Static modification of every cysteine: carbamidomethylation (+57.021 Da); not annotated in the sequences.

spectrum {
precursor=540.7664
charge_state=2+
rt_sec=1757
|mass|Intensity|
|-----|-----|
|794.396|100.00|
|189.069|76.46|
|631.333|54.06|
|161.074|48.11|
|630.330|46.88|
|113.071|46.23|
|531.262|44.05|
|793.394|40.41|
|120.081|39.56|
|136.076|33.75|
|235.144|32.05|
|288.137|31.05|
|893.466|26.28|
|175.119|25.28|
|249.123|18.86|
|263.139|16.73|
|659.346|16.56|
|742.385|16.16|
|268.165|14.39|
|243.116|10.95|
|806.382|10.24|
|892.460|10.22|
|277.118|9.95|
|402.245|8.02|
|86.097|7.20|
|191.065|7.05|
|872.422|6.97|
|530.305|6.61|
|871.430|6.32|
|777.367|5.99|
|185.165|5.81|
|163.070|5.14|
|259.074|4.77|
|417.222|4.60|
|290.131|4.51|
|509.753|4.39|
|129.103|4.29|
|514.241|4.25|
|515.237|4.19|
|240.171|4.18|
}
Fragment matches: 175.119 y1, 417.222 y3, 531.262 y4, 630.330 y5, 793.394 y6, 892.460 y7, 189.069 b2, 288.137 b3, 514.241 y4-17, 161.074 a2, 235.144 internal-VY-28, 263.139 internal-VY, 136.076 imm(Y)
Match: GMVYVNQNR
Certainty: 99%
PTMs: none | Precursor mass error: +0.0 ppm | Explained intensity: 48% | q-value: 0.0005 | Protein: Exodeoxyribonuclease 1 (EXO1, P39875) | Species: Saccharomyces cerevisiae | Measured neutral mass: 1079.518 Da | Order taken from the database: G1-M2, Q7-N8
Probably mixed in: FEM[+15.9949]EQNLR [z=2] - 277.118 b2, 402.245 y3, 530.305 y4, 659.346 y5, 806.382 y6

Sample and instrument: The material is from Saccharomyces cerevisiae. Experimental condition: strain: VBD2070; material: meiotic cells; genotype: ndt80 deletion, Exo1-TAP, inducible CDC5; treatment: CDC5 induction; time: 8 h 15 min in meiosis (1 h 15 min after CDC5 induction); medium: sporulation medium; extract: Exo1-TAP pull-down, excised gel band. The digesting enzyme was trypsin. How were the spectra acquired? On Q Exactive HF-X, using HCD.